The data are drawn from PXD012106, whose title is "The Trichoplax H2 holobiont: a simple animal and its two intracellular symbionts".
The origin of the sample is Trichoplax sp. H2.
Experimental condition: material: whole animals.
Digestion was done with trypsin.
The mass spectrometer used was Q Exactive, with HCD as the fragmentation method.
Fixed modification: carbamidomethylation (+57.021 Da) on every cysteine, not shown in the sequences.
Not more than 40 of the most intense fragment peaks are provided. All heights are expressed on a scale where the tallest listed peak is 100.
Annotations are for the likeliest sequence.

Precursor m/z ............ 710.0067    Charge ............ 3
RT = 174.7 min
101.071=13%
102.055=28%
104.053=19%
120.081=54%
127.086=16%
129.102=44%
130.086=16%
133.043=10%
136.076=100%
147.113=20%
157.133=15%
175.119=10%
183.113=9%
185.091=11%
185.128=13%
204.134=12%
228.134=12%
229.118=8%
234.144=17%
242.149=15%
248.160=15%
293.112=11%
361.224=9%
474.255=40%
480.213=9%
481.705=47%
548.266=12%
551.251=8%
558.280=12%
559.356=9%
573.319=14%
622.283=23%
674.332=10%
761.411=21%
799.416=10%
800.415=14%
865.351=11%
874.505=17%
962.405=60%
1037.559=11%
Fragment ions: 147.113 -> y1 | 234.144 -> y2 | 548.266 -> y5 | 865.351 -> y8 | 962.405 -> y9 | 481.705 -> y9^2 | 559.356 -> b5 | 761.411 -> b7 | 874.505 -> b8 | 1037.559 -> b9 | 129.102 -> y1-H2O | 130.086 -> y1-NH3 | 157.133 -> int(IA-CO) | 185.091 -> int(PS) | 185.128 -> int(IA) | 229.118 -> int(DI) | 293.112 -> int(YE) | 101.071 -> immonium Q | 102.055 -> immonium E | 120.081 -> immonium F | 136.076 -> immonium Y
Assignment: KFIAVSDIYEPSDDGQESK
How sure: very strong
PTMs: none; Molecular formula: C93H142N22O35; Mass error: -1.2 ppm; Explained intensity: 67%; Backbone bonds with an ion: 9 of 18; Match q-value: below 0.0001; From protein: Rab GDP dissociation inhibitor (TRIADDRAFT_35792, B3RUT3); Position in protein: 378-396; Residues whose order the peaks leave open: K1-V5, S6-D7, S12-D14, G15-E17
Further peaks fit a co-eluting peptide: GAVCGIDLGTTNSCVAAM[Oxidation]EGK (3+), giving 204.134 -> y2 | 228.134 -> b3 | 480.213 -> y4 | 551.251 -> y5 | 622.283 -> y6